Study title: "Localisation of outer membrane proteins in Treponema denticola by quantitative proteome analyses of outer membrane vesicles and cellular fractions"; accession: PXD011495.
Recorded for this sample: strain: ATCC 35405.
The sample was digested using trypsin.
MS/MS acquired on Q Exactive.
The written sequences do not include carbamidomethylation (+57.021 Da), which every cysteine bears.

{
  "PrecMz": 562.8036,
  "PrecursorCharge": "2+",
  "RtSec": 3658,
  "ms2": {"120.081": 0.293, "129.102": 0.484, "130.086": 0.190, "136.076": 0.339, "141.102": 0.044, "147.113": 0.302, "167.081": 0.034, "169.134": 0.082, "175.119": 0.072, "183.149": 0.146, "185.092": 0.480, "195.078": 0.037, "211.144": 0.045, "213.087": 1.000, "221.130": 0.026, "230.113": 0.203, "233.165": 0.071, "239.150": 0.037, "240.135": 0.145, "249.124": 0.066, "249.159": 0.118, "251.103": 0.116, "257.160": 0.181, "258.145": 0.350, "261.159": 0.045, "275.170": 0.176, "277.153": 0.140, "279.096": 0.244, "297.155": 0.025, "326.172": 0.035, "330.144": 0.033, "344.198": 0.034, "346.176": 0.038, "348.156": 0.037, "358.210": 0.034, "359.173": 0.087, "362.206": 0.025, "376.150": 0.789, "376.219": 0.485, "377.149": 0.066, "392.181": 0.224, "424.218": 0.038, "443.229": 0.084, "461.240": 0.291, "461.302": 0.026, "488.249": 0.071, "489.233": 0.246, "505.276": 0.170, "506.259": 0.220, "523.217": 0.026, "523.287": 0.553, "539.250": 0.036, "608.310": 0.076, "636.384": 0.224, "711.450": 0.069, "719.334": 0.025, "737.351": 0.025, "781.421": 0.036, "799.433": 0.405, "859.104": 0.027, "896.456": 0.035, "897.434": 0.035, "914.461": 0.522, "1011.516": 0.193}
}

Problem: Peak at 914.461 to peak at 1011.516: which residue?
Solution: The peaks are 97.055 apart, matching proline (P) with residue mass 97.053.

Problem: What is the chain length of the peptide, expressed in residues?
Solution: 9 amino acid residues.

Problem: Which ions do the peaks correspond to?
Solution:
* 120.081 = imm. F
* 129.102 = y1-H2O
* 130.086 = y1-NH3
* 136.076 = imm. Y
* 147.113 = y1
* 183.149 = a2
* 185.092 = internal PD-CO
* 211.144 = b2
* 213.087 = internal PD
* 221.130 = internal FT-CO
* 230.113 = internal TQ
* 233.165 = internal IF-CO
* 249.124 = internal FT
* 249.159 = internal YI-CO
* 251.103 = internal DY-CO
* 257.160 = y2-H2O
* 258.145 = y2-NH3
* 261.159 = internal IF
* 275.170 = y2
* 277.153 = internal YI
* 279.096 = internal DY
* 326.172 = b3
* 344.198 = internal IFT-H2O
* 358.210 = y3-H2O
* 362.206 = internal IFT
* 376.150 = internal PDY
* 376.219 = y3
* 392.181 = internal DYI
* 461.240 = a4
* 489.233 = b4
* 505.276 = y4-H2O
* 506.259 = y8^2
* 523.287 = y4
* 539.250 = internal DYIF
* 737.351 = internal PDYIFT
* 781.421 = y6-H2O
* 799.433 = y6
* 896.456 = y7-H2O
* 897.434 = y7-NH3
* 914.461 = y7
* 1011.516 = y8

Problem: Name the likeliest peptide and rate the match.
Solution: IPDYIFTQK, 99%

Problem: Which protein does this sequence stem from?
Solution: Uncharacterized protein TP-0789 domain-containing protein (TDE_0468, Q73QH5), residues 242 to 250.

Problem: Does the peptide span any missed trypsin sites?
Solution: None.